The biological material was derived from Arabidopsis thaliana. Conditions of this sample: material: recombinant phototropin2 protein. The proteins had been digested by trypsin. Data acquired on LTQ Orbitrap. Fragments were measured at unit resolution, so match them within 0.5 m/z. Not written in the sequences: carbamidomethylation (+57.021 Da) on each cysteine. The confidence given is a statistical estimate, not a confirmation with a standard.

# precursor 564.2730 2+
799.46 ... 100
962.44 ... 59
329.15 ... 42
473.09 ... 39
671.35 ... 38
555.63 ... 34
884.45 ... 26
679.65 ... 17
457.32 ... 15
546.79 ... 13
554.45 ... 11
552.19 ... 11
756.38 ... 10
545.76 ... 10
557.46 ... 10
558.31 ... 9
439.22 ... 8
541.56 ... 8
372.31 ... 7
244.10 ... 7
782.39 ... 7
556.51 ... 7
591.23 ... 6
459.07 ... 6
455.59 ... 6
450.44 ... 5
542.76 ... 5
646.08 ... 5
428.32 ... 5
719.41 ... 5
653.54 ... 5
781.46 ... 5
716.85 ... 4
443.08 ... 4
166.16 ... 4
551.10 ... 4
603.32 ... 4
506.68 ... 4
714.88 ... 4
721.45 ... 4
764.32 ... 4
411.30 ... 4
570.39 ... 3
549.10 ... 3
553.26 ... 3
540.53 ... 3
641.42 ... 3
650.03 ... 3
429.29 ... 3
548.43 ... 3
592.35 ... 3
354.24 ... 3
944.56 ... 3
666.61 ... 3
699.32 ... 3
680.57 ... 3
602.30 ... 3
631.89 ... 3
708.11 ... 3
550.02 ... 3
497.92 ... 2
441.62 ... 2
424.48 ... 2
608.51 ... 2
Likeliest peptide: DQKGELQYF
Certainty: 0.99
Mods: none
Monoisotopic mass: 1126.5295 Da
Mass error: +1.7 ppm
Matched intensity: 60%
Bonds covered: 7 of 8
Measured neutral mass: 1126.531 Da
Peptide ends: one end was not made by the enzyme
Fragment ions: 166.16: y1 | 329.15: y2 | 457.32: y3 | 570.39: y4 | 699.32: y5 | 756.38: y6 | 884.45: y7 | 244.10: b2 | 372.31: b3 | 558.31: b5 | 671.35: b6 | 799.46: b7 | 962.44: b8 | 439.22: y3-H2O | 354.24: b3-H2O | 411.30: b4-H2O | 781.46: b7-H2O | 782.39: b7-NH3 | 944.56: b8-H2O | 555.63: p-H2O++